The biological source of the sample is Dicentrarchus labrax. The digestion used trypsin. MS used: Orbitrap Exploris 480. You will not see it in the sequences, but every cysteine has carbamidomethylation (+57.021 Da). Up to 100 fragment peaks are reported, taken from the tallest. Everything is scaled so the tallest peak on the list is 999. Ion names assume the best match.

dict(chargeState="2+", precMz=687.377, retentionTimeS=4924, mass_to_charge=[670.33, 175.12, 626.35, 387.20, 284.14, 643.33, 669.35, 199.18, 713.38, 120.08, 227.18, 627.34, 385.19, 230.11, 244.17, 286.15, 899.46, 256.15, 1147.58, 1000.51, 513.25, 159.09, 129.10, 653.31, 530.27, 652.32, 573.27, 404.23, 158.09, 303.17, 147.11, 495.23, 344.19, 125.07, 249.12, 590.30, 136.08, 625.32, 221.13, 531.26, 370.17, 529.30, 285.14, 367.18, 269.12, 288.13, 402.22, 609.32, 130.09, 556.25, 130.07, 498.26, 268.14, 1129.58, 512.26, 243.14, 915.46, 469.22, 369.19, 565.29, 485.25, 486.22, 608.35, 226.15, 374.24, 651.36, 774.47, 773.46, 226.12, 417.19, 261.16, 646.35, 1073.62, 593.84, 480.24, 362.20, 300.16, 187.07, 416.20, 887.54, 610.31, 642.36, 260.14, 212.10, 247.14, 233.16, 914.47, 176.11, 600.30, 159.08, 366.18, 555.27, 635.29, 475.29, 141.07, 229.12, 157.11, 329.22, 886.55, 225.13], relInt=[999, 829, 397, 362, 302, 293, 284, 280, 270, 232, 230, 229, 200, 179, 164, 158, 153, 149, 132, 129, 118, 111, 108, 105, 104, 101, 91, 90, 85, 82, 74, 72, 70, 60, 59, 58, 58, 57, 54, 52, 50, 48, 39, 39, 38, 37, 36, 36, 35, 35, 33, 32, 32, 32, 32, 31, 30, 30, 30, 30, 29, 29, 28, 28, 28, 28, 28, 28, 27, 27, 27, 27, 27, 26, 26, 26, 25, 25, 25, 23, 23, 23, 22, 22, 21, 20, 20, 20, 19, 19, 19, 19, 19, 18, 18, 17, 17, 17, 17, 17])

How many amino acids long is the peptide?
The peptide is 12 residues long.

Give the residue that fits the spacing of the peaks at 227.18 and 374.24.
Subtraction gives 147.06, which matches the residue mass of phenylalanine (F) (147.07).

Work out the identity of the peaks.
* 120.08 = immonium F
* 129.10 = y1-H2O
* 130.09 = y1-NH3
* 147.11 = y1
* 159.09 = immonium W
* 199.18 = a2
* 227.18 = b2
* 374.24 = b3
* 475.29 = b4
* 512.26 = y5-NH3
* 529.30 = y5
* 565.29 = y10-H2O(2+)
* 608.35 = y6-H2O
* 609.32 = y6-NH3
* 626.35 = y6
* 713.38 = y7
* 899.46 = y8
* 1000.51 = y9
* 1129.58 = y10-H2O
* 1147.58 = y10

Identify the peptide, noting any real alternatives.
LLFTWSPPEGVK
How sure: 0.99
Competing matches: -

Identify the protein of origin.
Cystatin LXN-type domain-containing protein (lxn, A0A8C4DFK9), residues 264 to 275.

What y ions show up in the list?
y1, y5, y6, y7, y8, y9 and y10.

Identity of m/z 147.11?
The peak at m/z 147.11 comes from y1, that is, the last residue (K), charge 1+.

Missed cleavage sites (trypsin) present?
The peptide contains none.